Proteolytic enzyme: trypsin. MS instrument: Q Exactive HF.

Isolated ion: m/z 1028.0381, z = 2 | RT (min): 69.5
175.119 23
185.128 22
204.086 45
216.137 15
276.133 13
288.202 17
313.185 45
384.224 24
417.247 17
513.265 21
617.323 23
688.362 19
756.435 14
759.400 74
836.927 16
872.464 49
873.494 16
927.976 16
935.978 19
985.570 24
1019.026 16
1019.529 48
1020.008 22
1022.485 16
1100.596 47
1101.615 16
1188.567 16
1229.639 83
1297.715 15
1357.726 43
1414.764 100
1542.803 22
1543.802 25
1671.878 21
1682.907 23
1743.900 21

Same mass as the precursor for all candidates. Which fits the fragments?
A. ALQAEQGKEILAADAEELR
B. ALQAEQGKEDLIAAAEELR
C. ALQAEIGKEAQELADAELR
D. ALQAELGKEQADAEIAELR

Answer: B
Ion matches (b and y): 15 for A, 18 for B, 10 for C and 10 for D.

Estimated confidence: 99%
Assigned peaks: 175.119 y1; 185.128 b2; 288.202 y2; 313.185 b3; 384.224 b4; 417.247 y3; 513.265 b5; 617.323 y5; 688.362 y6; 759.400 y7; 935.978 y17^2; 985.570 y9; 1019.026 parent-H2O^2; 1019.529 parent-NH3^2; 1100.596 y10; 1229.639 y11; 1357.726 y12; 1414.764 y13; 1542.803 y14; 1543.802 y14+i; 1671.878 y15